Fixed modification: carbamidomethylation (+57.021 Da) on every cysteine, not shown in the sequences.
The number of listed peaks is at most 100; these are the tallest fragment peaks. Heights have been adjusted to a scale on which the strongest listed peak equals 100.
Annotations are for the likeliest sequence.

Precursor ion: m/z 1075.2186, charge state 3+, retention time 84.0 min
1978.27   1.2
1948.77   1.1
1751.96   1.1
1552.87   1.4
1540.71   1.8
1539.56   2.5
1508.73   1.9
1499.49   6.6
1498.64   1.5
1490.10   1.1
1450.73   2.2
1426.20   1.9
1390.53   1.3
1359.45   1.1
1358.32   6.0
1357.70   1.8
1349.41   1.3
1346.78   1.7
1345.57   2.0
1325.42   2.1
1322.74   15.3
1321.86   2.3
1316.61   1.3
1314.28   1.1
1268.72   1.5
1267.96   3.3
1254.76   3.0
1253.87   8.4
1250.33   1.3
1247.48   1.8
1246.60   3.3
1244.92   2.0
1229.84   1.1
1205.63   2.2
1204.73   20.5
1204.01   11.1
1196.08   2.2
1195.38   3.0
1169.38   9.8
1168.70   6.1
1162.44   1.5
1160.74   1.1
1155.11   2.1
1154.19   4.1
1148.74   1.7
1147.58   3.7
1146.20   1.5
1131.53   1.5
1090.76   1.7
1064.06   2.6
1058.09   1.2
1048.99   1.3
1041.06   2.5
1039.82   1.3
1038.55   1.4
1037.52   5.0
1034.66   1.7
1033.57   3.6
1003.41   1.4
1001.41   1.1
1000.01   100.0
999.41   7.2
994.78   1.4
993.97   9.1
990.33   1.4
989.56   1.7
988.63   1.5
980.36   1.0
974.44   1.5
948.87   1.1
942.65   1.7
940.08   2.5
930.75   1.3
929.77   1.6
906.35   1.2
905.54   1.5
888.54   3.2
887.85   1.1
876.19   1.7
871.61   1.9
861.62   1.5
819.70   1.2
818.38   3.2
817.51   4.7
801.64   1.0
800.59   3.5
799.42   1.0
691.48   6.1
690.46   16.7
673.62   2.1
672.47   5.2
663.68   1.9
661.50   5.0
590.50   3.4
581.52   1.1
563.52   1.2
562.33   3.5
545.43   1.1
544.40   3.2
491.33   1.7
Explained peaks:
ion	m/z
y6-H2O	672.47
y6-H2O M+1	673.62
y6	690.46
y6 M+1	691.48
b8	817.51
b9	888.54
b17^2+	940.08
y9	1033.57
y9 M+1	1034.66
y10	1147.58
y10 M+1	1148.74
y20^2+	1168.70
y21^2+ or b22^2+	1204.01
y11	1246.60
y11 M+1	1247.48
y22^2+	1253.87
b23^2+	1267.96
b28^2+	1539.56
Proposed peptides:
1) NLPGQAHVAPFSGLYYYVVNSQKPPFSDK	99%
Elemental formula: C151H219N37O42 | Precursor error: +6.2 ppm | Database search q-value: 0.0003 | Neutral mass: 3222.634 Da | Order not shown by the fragments: N1-H7, P10-Y17, S21-K23, P24-D28

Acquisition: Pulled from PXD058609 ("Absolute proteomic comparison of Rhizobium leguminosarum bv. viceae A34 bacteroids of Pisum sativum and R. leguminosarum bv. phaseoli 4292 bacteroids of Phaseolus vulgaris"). Proteolysis was carried out with trypsin. For these measurements the instrument was LTQ Orbitrap and fragmentation was done by CID. Fragment m/z values are accurate only to about 0.5.